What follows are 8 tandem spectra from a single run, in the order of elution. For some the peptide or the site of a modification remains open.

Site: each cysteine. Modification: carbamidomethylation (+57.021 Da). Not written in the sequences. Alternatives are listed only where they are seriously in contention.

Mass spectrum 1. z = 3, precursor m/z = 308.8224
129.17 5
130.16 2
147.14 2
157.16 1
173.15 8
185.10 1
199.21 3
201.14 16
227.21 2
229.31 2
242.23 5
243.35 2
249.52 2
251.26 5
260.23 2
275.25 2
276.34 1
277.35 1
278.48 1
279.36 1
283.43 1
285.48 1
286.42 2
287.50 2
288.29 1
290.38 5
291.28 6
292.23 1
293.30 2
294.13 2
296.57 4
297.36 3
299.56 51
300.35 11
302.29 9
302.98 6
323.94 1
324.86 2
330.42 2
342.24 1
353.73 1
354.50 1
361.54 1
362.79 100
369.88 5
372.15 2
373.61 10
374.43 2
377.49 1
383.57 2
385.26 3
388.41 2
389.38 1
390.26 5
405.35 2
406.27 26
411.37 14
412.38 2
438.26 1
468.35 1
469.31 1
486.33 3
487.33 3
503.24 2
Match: unknown

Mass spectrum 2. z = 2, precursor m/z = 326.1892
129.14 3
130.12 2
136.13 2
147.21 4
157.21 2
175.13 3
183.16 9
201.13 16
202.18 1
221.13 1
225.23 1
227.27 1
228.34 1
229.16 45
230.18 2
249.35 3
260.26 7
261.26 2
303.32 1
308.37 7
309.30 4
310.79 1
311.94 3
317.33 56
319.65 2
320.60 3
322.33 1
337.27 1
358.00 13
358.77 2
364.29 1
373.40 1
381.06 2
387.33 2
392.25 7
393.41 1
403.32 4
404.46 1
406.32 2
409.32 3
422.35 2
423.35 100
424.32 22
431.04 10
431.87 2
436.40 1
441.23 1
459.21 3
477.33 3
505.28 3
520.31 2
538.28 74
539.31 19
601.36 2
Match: unassigned

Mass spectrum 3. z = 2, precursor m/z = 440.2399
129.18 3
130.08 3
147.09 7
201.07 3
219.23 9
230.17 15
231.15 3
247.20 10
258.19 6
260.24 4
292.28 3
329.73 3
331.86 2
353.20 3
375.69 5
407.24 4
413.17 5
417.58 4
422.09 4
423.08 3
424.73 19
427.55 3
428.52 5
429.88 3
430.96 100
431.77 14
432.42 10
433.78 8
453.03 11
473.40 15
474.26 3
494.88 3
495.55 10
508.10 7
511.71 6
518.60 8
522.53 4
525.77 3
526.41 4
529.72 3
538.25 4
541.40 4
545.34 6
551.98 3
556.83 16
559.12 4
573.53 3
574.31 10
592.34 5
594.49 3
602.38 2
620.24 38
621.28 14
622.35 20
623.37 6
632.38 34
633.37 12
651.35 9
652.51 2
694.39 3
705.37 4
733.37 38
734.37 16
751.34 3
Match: unassigned

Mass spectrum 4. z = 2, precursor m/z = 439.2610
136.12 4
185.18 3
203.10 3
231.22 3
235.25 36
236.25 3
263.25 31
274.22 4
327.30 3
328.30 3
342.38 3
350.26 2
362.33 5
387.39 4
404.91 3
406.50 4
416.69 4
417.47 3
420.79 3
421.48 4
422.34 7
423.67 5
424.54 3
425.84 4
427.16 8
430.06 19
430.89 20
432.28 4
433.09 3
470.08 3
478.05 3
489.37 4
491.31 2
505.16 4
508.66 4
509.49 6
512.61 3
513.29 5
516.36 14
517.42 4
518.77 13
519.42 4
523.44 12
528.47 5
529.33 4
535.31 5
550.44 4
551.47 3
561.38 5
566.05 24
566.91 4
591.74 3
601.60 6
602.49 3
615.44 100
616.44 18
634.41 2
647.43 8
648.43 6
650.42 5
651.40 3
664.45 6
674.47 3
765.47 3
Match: YVVELVR
Match probability: 0.35
Assignments: [(235.25, "a2+"), (263.25, "b2+"), (274.22, "y2+"), (362.33, "b3+"), (387.39, "y3+"), (430.06, "precursor-H2O++"), (491.31, "b4+"), (516.36, "y4+"), (517.42, "y4+ M+1"), (615.44, "y5+"), (616.44, "y5+ M+1")]

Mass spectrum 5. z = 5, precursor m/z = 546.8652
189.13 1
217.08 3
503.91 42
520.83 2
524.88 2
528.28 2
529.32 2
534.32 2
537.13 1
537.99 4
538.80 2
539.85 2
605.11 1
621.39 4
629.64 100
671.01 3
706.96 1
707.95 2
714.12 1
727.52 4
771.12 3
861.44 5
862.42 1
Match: no reliable match

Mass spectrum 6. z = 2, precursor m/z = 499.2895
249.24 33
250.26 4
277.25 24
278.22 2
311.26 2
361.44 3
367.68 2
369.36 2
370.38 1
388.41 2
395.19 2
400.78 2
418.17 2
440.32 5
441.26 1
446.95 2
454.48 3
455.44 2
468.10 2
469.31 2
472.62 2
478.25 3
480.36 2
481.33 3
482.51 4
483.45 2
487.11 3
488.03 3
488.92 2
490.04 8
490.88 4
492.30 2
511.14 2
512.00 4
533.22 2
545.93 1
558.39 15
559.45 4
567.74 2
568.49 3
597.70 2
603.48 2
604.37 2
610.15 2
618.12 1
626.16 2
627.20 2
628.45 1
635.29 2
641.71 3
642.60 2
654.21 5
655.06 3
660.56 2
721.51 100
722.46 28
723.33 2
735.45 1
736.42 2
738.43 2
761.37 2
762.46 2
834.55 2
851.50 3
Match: YLYGLQIK
Match probability: 0.80
Assignments: [(249.24, "a2+"), (277.25, "b2+"), (388.41, "y3+"), (440.32, "b3+"), (441.26, "b3+ M+1"), (558.39, "y5+"), (559.45, "y5+ M+1"), (721.51, "y6+"), (722.46, "y6+ M+1"), (851.50, "b7+")]

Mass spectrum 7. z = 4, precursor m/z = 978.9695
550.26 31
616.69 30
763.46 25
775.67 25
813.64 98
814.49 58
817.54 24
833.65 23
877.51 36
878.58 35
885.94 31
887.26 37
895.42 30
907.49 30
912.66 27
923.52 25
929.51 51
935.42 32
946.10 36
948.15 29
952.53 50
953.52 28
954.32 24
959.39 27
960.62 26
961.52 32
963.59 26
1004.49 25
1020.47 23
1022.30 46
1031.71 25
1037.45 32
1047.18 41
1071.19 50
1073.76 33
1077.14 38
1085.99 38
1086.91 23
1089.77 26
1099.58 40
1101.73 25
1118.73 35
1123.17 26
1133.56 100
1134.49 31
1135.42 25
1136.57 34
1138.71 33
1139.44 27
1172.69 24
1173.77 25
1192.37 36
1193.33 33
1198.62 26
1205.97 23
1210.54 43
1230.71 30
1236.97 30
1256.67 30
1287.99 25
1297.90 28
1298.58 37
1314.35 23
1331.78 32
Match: not identified

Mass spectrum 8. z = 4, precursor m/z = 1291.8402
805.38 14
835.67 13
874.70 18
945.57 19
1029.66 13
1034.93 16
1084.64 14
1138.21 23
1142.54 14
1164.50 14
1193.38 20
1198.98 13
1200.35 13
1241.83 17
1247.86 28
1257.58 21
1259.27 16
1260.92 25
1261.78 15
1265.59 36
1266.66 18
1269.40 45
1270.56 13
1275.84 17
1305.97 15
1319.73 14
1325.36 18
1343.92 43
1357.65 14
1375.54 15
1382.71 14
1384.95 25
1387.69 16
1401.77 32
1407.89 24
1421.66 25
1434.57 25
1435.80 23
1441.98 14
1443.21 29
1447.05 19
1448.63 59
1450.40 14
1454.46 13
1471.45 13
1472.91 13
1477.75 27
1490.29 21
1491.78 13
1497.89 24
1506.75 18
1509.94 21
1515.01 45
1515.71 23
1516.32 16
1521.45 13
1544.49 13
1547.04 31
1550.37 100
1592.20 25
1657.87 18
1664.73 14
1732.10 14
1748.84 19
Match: none found

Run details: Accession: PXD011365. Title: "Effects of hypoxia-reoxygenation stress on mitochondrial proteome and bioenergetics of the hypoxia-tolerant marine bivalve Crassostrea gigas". The analysed material came from Magallana gigas. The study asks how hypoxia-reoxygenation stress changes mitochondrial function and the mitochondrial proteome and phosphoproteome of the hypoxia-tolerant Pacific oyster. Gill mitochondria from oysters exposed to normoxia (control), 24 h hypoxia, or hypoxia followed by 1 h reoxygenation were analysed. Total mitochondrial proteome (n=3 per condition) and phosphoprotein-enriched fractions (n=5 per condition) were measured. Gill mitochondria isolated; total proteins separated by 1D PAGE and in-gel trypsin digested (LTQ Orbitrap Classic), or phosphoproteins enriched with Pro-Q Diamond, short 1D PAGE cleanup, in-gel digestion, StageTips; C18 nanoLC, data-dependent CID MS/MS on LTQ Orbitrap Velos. Recorded for this sample: material: gill mitochondria; extract: phosphoprotein-enriched mitochondrial proteins. The protein sample was treated with trypsin for digestion. Tandem mass spectra were obtained by CID. Fragments were measured at unit resolution, so match them within 0.5 m/z.